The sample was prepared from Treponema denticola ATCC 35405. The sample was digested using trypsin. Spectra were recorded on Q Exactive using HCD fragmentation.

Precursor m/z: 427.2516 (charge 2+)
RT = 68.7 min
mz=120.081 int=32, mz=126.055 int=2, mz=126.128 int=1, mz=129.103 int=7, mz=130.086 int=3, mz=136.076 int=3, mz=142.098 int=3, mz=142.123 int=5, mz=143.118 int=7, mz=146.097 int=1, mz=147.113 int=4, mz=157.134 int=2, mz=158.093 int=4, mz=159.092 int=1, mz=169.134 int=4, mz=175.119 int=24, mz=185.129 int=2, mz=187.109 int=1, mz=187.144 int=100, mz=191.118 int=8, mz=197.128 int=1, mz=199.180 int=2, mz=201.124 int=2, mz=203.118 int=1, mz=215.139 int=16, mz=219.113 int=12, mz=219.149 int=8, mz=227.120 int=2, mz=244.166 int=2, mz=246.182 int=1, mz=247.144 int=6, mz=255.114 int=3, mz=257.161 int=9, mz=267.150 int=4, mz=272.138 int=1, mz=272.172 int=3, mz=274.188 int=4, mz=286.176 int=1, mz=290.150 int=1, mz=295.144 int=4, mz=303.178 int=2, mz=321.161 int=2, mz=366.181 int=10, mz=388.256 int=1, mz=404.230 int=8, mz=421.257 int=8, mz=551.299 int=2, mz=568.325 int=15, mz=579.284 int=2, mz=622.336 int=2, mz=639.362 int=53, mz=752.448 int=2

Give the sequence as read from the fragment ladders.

The precursor at m/z 427.2516, charge 2+, has a neutral mass of 852.489 Da.

y ions in order from the C-terminus, measured from water plus a proton (19.018):
y1 175.119: +156.101 = R
y2 274.188: +99.069 = V
y3 421.257: +147.069 = F
y4 568.325: +147.068 = F
y5 639.362: +71.037 = A
y6 752.448: +113.086 = L/I
From the final y ion to the whole peptide (MH+): 101.05 = T

b series from the N-terminal end, starting value H+ (1.007):
b2 215.139: +214.132 = a mass that would fit L/I + T
b3 286.176: +71.037 = A

With a calculated mass of 852.486 Da, TLAFFVR is the matched peptide. Note that the steps do not separate L from I.

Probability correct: 0.99
Fragment annotation:
187.144  a2
639.362  y5
120.081  F immonium
175.119  y1
215.139  b2
568.325  y4
219.113  AF internal
366.181  AFF internal
257.161  y2-NH3
404.230  y3-NH3
219.149  FV-CO internal
421.257  y3
191.118  AF-CO internal
247.144  FV internal
158.093  y1-NH3
295.144  FF internal
267.150  FF-CO internal
274.188  y2
157.134  LA-CO internal
752.448  y6
622.336  y5-NH3
551.299  y4-NH3
185.129  LA internal
197.128  b2-H2O
286.176  b3